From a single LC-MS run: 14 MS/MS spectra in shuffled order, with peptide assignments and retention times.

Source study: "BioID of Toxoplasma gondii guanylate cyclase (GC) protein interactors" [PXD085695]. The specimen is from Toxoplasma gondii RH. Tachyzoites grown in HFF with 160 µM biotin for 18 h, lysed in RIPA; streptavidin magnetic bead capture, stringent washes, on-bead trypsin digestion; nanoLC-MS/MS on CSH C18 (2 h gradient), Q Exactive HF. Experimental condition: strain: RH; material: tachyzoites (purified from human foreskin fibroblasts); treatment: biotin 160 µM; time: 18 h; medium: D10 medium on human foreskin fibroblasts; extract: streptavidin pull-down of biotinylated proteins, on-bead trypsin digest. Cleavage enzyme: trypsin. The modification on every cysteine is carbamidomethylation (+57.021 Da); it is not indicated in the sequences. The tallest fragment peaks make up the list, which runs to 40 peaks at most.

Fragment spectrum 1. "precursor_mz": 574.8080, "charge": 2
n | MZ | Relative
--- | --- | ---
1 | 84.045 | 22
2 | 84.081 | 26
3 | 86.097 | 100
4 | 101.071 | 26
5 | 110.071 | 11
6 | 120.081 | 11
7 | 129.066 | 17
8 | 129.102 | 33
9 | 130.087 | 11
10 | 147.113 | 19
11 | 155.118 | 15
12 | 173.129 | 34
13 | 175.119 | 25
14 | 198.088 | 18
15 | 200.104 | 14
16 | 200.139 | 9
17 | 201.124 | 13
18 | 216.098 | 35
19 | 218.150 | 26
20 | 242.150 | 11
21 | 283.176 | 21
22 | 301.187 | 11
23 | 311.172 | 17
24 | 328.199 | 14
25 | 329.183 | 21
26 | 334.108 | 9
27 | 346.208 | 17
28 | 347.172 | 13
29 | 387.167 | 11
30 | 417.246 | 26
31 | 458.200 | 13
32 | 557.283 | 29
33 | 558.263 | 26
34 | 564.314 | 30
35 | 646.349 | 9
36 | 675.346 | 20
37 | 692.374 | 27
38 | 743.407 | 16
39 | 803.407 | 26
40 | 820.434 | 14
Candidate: AGSLQQFAQAK
Reliability: 99%
Explained peaks: {"84.045": "Q-NH3 immonium", "84.081": "K-NH3 immonium", "86.097": "L/I immonium", "101.071": "a2", "120.081": "F immonium", "129.066": "b2", "129.102": "y1-H2O", "130.087": "y1-NH3", "147.113": "y1", "198.088": "b3-H2O", "200.104": "int AQ", "200.139": "y2-H2O", "201.124": "y2-NH3", "216.098": "b3", "218.150": "y2", "242.150": "int LQ", "301.187": "a4", "311.172": "b4-H2O", "328.199": "y3-H2O", "329.183": "b4", "346.208": "y3", "347.172": "int QFA", "417.246": "y4", "564.314": "y5", "675.346": "y6-NH3", "692.374": "y6", "803.407": "b8", "820.434": "y7"}
RT (min): 36.0

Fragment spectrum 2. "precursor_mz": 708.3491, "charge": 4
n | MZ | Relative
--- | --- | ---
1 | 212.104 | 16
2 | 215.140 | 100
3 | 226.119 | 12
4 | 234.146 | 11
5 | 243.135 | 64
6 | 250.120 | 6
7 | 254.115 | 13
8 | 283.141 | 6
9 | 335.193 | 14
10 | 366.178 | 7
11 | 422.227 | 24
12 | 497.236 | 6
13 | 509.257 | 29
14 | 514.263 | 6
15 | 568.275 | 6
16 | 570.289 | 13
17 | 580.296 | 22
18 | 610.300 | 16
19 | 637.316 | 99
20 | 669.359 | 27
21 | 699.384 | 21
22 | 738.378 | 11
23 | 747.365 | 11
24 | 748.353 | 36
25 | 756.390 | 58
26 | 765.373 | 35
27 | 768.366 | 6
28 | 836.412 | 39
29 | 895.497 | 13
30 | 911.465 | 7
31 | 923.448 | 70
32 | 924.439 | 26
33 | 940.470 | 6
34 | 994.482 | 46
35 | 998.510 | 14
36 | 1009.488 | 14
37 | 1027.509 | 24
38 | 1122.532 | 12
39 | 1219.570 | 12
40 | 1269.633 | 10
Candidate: LEPSAKGEVSPSSPSTGPGAASAQGASSTSK
Reliability: 99%
Explained peaks: {"212.104": "int GPG", "215.140": "a2", "226.119": "int PGA", "234.146": "y2", "243.135": "b2", "283.141": "int GPGA", "335.193": "y3", "422.227": "y4", "497.236": "int PSTGPG", "509.257": "y5", "570.289": "int PSAKGE", "580.296": "y6", "610.300": "y14(2+)", "637.316": "y7", "747.365": "y8-H2O", "748.353": "y8-NH3", "765.373": "y8", "836.412": "y9", "923.448": "y10", "994.482": "y11", "998.510": "b10", "1122.532": "y13", "1269.633": "b13"}
RT (min): 32.6

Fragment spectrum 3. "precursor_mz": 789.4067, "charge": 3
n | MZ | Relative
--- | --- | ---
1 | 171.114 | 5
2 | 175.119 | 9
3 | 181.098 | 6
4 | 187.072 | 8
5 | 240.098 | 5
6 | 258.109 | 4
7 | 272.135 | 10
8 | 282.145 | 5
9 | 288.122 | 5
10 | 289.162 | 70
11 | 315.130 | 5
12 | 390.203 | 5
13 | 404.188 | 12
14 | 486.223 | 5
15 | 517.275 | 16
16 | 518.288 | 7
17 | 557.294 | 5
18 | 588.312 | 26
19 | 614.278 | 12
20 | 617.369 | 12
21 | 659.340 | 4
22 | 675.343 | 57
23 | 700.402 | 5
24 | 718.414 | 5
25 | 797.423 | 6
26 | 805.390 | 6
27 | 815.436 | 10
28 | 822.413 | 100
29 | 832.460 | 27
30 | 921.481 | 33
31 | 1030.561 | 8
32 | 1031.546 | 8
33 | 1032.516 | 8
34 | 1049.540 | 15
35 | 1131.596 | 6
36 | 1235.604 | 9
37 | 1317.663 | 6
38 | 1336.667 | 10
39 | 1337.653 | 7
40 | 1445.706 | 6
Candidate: KFLEVTNPTTGEQVFSALDNR
Reliability: 99%
Explained peaks: {"175.119": "y1", "187.072": "int GE", "240.098": "int EQ-H2O", "258.109": "int EQ", "272.135": "y2-NH3", "288.122": "int TGE", "289.162": "y2", "315.130": "int GEQ", "390.203": "int FLE", "404.188": "y3", "486.223": "int PTTGE", "517.275": "y4", "588.312": "y5", "614.278": "int PTTGEQ", "617.369": "b5", "659.340": "b12(2+)", "675.343": "y6", "700.402": "b6-H2O", "718.414": "b6", "805.390": "y7-NH3", "815.436": "b7-NH3", "822.413": "y7", "832.460": "b7", "921.481": "y8", "1030.561": "b9", "1032.516": "y9-NH3", "1049.540": "y9", "1131.596": "b10", "1235.604": "y11", "1317.663": "b12"}
RT (min): 85.9

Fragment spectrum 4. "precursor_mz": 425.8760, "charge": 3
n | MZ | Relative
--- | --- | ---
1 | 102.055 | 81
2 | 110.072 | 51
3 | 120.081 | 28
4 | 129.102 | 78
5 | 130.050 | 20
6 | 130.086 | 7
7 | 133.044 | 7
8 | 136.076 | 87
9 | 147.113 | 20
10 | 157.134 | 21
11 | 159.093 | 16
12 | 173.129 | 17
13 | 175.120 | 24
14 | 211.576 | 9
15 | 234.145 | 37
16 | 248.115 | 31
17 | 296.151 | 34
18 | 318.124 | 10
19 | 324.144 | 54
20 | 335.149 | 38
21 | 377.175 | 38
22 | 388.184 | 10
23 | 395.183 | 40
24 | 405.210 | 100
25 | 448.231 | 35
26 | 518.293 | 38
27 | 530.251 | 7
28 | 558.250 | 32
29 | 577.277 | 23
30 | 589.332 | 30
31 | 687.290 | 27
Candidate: HWAYEALGNSK
Reliability: 99%
Explained peaks: {"102.055": "E immonium", "110.072": "H immonium", "129.102": "y1-H2O", "130.086": "y1-NH3", "136.076": "Y immonium", "147.113": "y1", "159.093": "W immonium", "234.145": "y2", "296.151": "a2", "324.144": "b2", "377.175": "b3-H2O", "388.184": "y4-NH3", "395.183": "b3", "405.210": "y4", "518.293": "y5", "530.251": "a4", "558.250": "b4", "589.332": "y6", "687.290": "b5"}
RT (min): 40.1

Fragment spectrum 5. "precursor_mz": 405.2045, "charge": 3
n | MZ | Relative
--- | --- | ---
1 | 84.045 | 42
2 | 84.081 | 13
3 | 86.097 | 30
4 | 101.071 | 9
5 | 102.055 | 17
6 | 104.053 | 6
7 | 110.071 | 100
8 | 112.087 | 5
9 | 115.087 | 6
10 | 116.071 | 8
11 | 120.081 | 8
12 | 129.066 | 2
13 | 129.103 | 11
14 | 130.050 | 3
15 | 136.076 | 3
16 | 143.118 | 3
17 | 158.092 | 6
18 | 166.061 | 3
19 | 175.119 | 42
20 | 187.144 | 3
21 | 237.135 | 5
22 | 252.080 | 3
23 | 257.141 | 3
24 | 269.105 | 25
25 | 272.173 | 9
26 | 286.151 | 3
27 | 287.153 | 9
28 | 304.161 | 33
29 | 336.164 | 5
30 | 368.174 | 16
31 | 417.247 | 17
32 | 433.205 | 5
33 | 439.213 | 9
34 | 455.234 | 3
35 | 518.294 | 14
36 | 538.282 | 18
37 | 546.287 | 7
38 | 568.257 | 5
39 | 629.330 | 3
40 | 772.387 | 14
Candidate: MHVAEQTLER
Reliability: 99%
Explained peaks: {"84.045": "E-H2O immonium", "86.097": "L/I immonium", "101.071": "Q immonium", "102.055": "E immonium", "104.053": "M immonium", "110.071": "H immonium", "112.087": "R-NH3 immonium", "158.092": "y1-NH3", "175.119": "y1", "237.135": "int HV", "269.105": "b2", "286.151": "y2-H2O", "304.161": "y2", "368.174": "b3", "417.247": "y3", "439.213": "b4", "518.294": "y4", "568.257": "b5", "629.330": "y5-NH3"}
RT (min): 23.2

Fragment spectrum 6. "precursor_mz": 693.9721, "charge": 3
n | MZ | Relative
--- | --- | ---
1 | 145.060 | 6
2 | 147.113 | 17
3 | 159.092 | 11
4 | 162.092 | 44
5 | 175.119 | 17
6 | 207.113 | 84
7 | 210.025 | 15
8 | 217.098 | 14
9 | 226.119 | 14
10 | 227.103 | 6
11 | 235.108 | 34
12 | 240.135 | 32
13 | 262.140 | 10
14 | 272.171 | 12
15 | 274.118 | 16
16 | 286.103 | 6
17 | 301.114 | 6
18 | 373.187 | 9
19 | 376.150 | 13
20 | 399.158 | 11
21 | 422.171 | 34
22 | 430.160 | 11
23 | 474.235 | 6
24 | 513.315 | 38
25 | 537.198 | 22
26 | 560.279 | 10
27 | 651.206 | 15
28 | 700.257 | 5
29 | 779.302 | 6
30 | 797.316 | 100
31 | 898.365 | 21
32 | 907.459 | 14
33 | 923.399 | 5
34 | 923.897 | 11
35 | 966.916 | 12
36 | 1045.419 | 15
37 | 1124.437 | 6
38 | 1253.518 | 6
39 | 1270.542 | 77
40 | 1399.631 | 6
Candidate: FSGSSSEKPQFTPYDCDK
Reliability: 99%
Explained peaks: {"145.060": "int SG", "147.113": "y1", "207.113": "a2", "217.098": "b2-H2O", "226.119": "int PQ", "235.108": "b2", "262.140": "y2", "274.118": "b3-H2O", "373.187": "int PQF", "376.150": "int PYD", "399.158": "y6(2+)", "422.171": "y3", "474.235": "int PQFT", "537.198": "y4", "651.206": "int PYDCD", "700.257": "y5", "779.302": "y6-H2O", "797.316": "y6", "898.365": "y7", "923.399": "y16(2+)", "923.897": "y16(2+)+i", "966.916": "y17(2+)", "1253.518": "y10-NH3", "1270.542": "y10"}
RT (min): 43.0

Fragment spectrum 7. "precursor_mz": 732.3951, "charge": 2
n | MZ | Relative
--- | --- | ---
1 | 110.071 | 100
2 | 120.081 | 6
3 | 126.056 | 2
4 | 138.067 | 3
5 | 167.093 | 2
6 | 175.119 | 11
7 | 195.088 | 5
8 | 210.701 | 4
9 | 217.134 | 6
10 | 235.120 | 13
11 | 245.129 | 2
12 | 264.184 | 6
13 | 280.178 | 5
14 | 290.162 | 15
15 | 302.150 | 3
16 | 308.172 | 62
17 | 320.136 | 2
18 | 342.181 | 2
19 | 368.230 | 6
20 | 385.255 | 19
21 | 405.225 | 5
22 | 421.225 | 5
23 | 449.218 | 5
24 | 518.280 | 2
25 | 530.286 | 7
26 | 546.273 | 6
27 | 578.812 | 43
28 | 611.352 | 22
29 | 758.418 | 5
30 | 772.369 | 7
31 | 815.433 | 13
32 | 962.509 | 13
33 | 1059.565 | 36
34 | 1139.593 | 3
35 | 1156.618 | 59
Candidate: IGHPPFGFPEPLR
Reliability: 99%
Explained peaks: {"110.071": "H immonium", "120.081": "F immonium", "167.093": "int GH-CO", "175.119": "y1", "195.088": "int GH", "217.134": "int PF-CO", "235.120": "int HP", "245.129": "int PF", "280.178": "a3", "290.162": "b3-H2O", "302.150": "int PFG", "308.172": "b3", "342.181": "int PPF", "368.230": "y3-NH3", "385.255": "y3", "405.225": "b4", "449.218": "int PFGF", "530.286": "y9(2+)", "546.273": "int PPFGF", "578.812": "y10(2+)", "611.352": "y5", "758.418": "y6", "962.509": "y8", "1059.565": "y9", "1139.593": "y10-NH3", "1156.618": "y10"}
RT (min): 74.1

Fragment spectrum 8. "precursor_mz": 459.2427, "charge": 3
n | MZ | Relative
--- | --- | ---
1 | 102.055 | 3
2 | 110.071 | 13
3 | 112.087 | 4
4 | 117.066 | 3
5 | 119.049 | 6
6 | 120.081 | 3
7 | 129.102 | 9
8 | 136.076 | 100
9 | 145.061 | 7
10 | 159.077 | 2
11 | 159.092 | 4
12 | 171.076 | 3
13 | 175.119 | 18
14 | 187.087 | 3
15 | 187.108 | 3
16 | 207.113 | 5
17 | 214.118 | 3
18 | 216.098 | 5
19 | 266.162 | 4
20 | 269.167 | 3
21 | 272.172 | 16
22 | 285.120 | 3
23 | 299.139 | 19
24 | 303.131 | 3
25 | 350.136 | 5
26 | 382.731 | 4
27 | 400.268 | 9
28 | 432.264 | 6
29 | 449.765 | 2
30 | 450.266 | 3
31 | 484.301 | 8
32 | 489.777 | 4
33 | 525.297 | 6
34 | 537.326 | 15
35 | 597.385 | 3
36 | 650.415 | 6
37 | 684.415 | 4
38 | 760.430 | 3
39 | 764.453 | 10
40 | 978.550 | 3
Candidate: YYADVNLHKPR
Reliability: 99%
Explained peaks: {"110.071": "H immonium", "112.087": "R-NH3 immonium", "136.076": "Y immonium", "175.119": "y1", "214.118": "int VN", "266.162": "int HK", "269.167": "y4(2+)", "272.172": "y2", "299.139": "a2", "350.136": "int YAD", "382.731": "y6(2+)", "400.268": "y3", "432.264": "y7(2+)", "489.777": "y8(2+)", "525.297": "y9(2+)", "537.326": "y4", "650.415": "y5", "764.453": "y6", "978.550": "y8"}
RT (min): 28.2

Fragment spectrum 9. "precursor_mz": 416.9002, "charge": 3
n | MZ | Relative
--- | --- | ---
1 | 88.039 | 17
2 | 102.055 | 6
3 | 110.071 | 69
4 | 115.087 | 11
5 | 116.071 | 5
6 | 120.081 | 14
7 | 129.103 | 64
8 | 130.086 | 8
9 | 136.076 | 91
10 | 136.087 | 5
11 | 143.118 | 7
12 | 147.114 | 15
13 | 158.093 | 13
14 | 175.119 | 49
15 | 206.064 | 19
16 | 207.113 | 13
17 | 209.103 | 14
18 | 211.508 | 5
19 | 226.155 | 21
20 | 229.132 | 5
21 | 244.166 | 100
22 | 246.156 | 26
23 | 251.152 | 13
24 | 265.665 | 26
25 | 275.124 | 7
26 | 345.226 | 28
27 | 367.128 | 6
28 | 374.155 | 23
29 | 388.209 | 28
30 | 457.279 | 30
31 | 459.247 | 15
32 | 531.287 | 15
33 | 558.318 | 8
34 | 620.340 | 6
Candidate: IHHAVAYGGVPK
Reliability: 99%
Explained peaks: {"110.071": "H immonium", "129.103": "y1-H2O", "130.086": "y1-NH3", "136.076": "Y immonium", "147.114": "y1", "209.103": "int HA", "226.155": "y2-H2O", "244.166": "y2", "251.152": "b2", "275.124": "int HH", "388.209": "b3", "457.279": "y5", "459.247": "b4", "558.318": "b5", "620.340": "y6"}
RT (min): 20.4

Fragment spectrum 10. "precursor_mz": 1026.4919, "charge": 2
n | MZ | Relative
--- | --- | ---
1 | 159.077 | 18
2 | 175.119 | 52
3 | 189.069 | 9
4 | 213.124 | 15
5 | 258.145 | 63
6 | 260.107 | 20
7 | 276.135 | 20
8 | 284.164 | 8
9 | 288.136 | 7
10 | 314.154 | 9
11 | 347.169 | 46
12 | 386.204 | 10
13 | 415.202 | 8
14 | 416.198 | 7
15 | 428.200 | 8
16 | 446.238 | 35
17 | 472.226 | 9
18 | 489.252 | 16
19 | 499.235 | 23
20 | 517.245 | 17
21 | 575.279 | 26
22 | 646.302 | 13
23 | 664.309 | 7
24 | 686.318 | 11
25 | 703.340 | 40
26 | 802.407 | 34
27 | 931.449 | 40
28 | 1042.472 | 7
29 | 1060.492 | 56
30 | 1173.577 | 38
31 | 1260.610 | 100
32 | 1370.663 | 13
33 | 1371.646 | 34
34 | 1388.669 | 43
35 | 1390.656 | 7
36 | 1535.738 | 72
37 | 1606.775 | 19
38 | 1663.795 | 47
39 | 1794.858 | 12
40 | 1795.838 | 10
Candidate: TGVMGAFQSLEEVQEVGDR
Reliability: 99%
Explained peaks: {"159.077": "b2", "175.119": "y1", "189.069": "int MG", "258.145": "b3", "260.107": "int MGA", "276.135": "int FQ", "288.136": "int GVM", "347.169": "y3", "428.200": "b5-H2O", "446.238": "y4", "489.252": "a6", "499.235": "b6-H2O", "517.245": "b6", "575.279": "y5", "646.302": "b7-H2O", "664.309": "b7", "686.318": "y6-NH3", "703.340": "y6", "802.407": "y7", "931.449": "y8", "1060.492": "y9", "1173.577": "y10", "1260.610": "y11", "1370.663": "y12-H2O", "1371.646": "y12-NH3", "1388.669": "y12", "1535.738": "y13", "1606.775": "y14", "1663.795": "y15"}
RT (min): 96.0

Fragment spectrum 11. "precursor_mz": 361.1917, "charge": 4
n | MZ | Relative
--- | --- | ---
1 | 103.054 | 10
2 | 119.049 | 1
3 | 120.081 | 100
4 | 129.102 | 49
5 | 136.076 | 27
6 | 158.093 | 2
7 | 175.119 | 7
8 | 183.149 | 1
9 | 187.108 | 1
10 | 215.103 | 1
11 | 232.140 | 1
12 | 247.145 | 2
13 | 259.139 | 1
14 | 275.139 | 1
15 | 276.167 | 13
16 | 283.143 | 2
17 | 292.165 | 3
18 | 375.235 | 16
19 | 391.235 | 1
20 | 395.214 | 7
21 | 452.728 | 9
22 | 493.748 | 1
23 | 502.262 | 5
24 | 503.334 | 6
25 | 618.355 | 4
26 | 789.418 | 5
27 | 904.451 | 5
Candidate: FYKVDGNDKVTR
Reliability: 99%
Explained peaks: {"120.081": "F immonium", "136.076": "Y immonium", "158.093": "y1-NH3", "175.119": "y1", "187.108": "int VD-CO", "215.103": "int VD", "259.139": "y2-NH3", "276.167": "y2", "283.143": "a2", "292.165": "int YK", "375.235": "y3", "391.235": "int YKV", "395.214": "y7(2+)", "452.728": "y8(2+)", "493.748": "y9-NH3(2+)", "502.262": "y9(2+)", "503.334": "y4", "618.355": "y5", "789.418": "y7", "904.451": "y8"}
RT (min): 23.5

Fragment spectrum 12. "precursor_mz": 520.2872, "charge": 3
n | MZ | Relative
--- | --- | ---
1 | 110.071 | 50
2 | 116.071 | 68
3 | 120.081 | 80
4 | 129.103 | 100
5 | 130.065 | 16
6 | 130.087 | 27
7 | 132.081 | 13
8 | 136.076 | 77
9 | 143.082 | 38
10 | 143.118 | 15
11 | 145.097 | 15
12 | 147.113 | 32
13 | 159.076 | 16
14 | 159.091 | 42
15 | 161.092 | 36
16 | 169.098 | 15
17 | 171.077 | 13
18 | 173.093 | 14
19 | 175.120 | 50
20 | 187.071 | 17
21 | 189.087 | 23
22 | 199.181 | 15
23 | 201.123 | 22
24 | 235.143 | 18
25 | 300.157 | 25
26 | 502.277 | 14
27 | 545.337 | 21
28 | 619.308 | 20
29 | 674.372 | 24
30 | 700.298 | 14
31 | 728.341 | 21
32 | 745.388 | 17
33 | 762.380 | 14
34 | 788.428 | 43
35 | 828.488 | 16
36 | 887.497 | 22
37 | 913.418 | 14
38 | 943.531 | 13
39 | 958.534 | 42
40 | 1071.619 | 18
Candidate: STGEILAVNEIREK
Reliability: 99%
Explained peaks: {"129.103": "y1-H2O", "130.087": "y1-NH3", "147.113": "y1", "161.092": "a2", "171.077": "b2-H2O", "189.087": "b2", "300.157": "int GEI", "545.337": "y4", "788.428": "y6", "887.497": "y7", "958.534": "y8", "1071.619": "y9"}
RT (min): 51.4

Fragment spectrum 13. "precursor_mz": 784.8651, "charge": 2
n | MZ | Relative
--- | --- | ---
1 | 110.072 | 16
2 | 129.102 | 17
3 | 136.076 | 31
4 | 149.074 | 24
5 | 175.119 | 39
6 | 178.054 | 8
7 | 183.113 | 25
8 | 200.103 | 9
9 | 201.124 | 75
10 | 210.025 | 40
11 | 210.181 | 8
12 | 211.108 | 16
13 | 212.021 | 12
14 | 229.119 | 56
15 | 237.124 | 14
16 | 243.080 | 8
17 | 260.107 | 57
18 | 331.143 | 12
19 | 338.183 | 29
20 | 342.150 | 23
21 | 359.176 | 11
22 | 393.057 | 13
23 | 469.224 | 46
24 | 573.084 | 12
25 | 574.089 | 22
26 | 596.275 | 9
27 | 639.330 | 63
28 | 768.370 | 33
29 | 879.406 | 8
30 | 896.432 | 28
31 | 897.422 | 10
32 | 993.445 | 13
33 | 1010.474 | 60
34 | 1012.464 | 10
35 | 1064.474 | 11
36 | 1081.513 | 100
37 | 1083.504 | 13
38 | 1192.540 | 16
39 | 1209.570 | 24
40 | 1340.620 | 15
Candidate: EVMQANQEGIMYR
Reliability: 99%
Explained peaks: {"136.076": "Y immonium", "175.119": "y1", "200.103": "int QA", "201.124": "a2", "211.108": "b2-H2O", "229.119": "b2", "260.107": "int MQ", "331.143": "int MQA", "338.183": "y2", "342.150": "b3-H2O", "359.176": "int VMQ", "469.224": "y3", "639.330": "y5", "768.370": "y6", "879.406": "y7-NH3", "896.432": "y7", "993.445": "y8-NH3", "1010.474": "y8", "1081.513": "y9", "1192.540": "y10-NH3", "1209.570": "y10", "1340.620": "y11"}
RT (min): 50.5

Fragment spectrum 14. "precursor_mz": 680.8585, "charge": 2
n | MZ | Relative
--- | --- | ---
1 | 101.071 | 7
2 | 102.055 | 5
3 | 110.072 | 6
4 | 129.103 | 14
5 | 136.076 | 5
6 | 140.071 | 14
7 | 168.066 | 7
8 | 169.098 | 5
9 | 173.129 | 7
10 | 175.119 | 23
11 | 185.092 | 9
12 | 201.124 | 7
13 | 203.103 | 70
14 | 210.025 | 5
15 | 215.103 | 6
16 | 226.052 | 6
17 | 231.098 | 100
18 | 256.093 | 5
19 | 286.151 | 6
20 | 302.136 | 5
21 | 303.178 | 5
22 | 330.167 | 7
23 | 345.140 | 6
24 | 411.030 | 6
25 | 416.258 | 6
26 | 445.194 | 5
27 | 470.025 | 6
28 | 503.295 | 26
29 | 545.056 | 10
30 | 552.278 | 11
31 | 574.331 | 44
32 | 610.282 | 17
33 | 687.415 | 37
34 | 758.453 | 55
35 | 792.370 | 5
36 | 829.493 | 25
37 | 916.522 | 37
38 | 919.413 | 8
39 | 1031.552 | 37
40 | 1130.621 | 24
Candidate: TEVDSAALASLQR
Reliability: 99%
Explained peaks: {"101.071": "Q immonium", "102.055": "E immonium", "173.129": "int SL-CO", "175.119": "y1", "201.124": "int SL", "203.103": "a2", "215.103": "int VD", "231.098": "b2", "286.151": "y2-NH3", "302.136": "int VDS", "303.178": "y2", "330.167": "b3", "345.140": "int DSAA", "416.258": "y3", "445.194": "b4", "503.295": "y4", "574.331": "y5", "687.415": "y6", "758.453": "y7", "829.493": "y8", "916.522": "y9", "1031.552": "y10", "1130.621": "y11"}
RT (min): 57.3